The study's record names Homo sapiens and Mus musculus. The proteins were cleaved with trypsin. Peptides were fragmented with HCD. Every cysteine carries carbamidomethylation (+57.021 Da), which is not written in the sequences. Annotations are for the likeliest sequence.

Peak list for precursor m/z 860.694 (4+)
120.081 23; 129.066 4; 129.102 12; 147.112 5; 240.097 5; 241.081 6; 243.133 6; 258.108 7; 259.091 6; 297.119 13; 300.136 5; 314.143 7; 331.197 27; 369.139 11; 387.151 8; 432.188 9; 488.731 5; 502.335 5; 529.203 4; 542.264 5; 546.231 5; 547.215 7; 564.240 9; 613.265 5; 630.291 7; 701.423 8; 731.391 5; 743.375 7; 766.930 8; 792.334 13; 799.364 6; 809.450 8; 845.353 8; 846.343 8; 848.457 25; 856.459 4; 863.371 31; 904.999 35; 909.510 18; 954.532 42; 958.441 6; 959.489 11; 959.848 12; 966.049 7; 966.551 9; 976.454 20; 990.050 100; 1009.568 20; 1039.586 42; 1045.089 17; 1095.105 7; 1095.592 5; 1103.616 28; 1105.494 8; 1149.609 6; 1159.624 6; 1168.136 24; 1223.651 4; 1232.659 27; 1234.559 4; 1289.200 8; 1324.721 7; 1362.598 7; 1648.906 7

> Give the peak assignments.
147.112 [y1]; 331.197 [y3]; 701.423 [y6]; 1149.609 [y10]; 766.930 [y14^2+]; 848.457 [y15^2+]; 904.999 [y16^2+]; 954.532 [y17^2+]; 990.050 [y18^2+]; 1039.586 [y19^2+]; 1103.616 [y20^2+]; 1168.136 [y21^2+]; 1232.659 [y22^2+]; 1289.200 [y23^2+]; 1324.721 [y24^2+]; 314.143 [b3]; 564.240 [b5]; 792.334 [b7]; 863.371 [b8]; 976.454 [b9]; 1105.494 [b10]; 1362.598 [b12]; 129.102 [y1-H2O]; 1095.105 [y20-NH3^2+]; 1159.624 [y21-NH3^2+]; 1223.651 [y22-H2O^2+]; 297.119 [b3-NH3]; 546.231 [b5-H2O]; 547.215 [b5-NH3]; 845.353 [b8-H2O]; 846.343 [b8-NH3]; 958.441 [b9-H2O]; 129.066 [internal AG]; 240.097 [internal EQ-H2O]; 241.081 [internal EE-H2O]; 243.133 [internal IE]; 258.108 [internal EQ]; 259.091 [internal EE]; 300.136 [internal PMA]; 369.139 [internal EEQ-H2O]; 387.151 [internal EEQ]; 542.264 [internal PMAIE]

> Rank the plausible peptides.
QGQYSPMAIEEQVAVIYAGVRGYLDKLEPSK
Match probability: 0.99
Lower-ranked matches: nothing close

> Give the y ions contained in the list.
y1, y3, y6, y10, y14, y15, y16, y17, y18, y19, y20, y21, y22, y23 and y24.